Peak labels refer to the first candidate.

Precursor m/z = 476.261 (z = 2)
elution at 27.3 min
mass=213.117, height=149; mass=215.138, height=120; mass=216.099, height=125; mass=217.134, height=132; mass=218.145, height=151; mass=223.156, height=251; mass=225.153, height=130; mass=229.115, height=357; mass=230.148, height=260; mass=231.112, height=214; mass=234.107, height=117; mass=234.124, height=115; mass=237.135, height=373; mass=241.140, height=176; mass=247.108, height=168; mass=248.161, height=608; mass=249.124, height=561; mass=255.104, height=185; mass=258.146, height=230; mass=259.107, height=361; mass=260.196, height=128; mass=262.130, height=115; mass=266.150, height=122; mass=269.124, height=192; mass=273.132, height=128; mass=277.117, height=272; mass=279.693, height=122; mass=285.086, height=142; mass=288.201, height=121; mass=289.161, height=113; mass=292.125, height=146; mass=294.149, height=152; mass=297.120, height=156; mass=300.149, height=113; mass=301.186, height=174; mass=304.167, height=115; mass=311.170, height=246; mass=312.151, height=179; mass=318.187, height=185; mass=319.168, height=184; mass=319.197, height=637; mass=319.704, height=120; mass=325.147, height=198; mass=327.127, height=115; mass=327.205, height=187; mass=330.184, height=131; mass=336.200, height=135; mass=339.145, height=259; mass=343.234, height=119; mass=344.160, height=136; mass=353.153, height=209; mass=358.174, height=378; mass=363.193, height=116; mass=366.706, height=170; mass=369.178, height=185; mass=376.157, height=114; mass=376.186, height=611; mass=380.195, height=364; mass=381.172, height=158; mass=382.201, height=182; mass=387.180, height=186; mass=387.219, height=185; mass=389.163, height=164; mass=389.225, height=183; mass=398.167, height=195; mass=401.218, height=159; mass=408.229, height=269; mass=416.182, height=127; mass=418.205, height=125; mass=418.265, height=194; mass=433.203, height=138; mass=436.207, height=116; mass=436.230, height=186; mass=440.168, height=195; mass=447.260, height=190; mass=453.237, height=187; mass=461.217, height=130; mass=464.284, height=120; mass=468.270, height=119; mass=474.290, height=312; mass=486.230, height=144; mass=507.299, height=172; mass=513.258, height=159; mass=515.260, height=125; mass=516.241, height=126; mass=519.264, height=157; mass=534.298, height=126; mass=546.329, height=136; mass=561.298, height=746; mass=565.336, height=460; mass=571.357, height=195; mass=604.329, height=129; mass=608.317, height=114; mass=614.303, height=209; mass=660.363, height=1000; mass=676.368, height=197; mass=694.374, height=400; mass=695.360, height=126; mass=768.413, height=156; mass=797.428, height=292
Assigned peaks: 230.15 a3, 248.16 y2, 258.15 b3, 301.19 y3-H2O, 319.20 y3, 369.18 b4-H2O, 387.18 b4, 418.27 y4, 516.24 b5-H2O, 565.34 y5, 676.37 y6-H2O, 694.37 y6
Interpretation: GTVEFVATK, 99%
Mods: none
Calculated monoisotopic mass: 950.5073 Da
Matched intensity: 17%
Backbone bonds with an ion: 5 of 8
Observed mass: 950.507 Da

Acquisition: Species sampled: Arabidopsis thaliana. Experimental condition: extract: IgG bead affinity purification, in-gel tryptic digest. Proteolysis was carried out with trypsin. Instrument: maXis.